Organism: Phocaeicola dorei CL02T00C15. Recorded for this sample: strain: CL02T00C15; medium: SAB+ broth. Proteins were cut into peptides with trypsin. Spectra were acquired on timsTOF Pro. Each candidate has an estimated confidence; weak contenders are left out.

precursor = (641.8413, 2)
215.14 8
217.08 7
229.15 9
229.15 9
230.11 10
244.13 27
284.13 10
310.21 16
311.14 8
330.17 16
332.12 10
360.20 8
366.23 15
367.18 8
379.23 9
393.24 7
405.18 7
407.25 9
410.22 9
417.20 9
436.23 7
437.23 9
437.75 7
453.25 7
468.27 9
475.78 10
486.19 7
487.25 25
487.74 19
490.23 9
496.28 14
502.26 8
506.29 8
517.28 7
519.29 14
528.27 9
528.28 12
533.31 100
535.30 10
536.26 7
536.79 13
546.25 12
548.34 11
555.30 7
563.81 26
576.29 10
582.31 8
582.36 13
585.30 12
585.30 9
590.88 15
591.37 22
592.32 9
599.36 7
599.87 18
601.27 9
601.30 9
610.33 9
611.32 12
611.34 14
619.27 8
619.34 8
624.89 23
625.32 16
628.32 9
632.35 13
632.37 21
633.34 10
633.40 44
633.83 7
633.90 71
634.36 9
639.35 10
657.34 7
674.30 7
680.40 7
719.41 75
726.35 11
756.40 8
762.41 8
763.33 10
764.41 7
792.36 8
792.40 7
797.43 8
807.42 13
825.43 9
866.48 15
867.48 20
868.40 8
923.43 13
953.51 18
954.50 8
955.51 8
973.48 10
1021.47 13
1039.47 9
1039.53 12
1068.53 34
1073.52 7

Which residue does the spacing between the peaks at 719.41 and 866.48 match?
The spacing of 147.07 matches phenylalanine (F), whose residue mass is 147.07.

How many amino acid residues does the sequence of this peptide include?
The peptide is 12 residues long.

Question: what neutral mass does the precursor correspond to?
M = (m/z − 1.00728) × 2 = 1281.668 Da.

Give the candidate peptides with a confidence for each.
ITDSFSVPAFAK
Est. probability: 0.99

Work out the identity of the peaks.
215.14 = b2, 330.17 = b3, 417.20 = b4, 533.31 = y5, 546.25 = b5-H2O, 576.29 = y11-H2O^2+, 585.30 = y11^2+, 632.37 = y6, 719.41 = y7, 866.48 = y8, 953.51 = y9, 1068.53 = y10

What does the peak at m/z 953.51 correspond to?
Ion: y9. m/z: 953.51. Corresponds to the last 9 residues (SFSVPAFAK), charge 1+.

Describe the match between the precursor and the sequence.
Computed m/z 641.8375, giving +5.9 ppm error.

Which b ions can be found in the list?
b2, b3 and b4.